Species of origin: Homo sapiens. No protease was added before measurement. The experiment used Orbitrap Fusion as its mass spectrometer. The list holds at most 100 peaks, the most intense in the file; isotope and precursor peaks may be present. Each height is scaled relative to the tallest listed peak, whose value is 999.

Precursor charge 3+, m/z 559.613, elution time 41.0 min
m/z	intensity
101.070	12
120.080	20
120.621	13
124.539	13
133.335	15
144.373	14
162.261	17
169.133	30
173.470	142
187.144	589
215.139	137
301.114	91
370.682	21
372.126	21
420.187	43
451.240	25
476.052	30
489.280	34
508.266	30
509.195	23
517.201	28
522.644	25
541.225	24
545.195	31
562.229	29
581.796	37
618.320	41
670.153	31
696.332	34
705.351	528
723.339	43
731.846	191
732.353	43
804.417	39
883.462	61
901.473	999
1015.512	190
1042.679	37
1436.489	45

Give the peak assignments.
489.28: y4
618.32: y5
705.35: y6
804.42: y7
901.47: y8
451.24: y8^2
1015.51: y9
508.27: y9^2
581.80: y10^2
696.33: y12^2
731.85: y13^2
215.14: b2
883.46: y8-18
723.34: y13-17^2
187.14: a2
301.11: internal-ADN
120.08: imm F
732.35: y13^2+i

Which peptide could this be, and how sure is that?
TLADNFNPVSEERGK (high, 99%)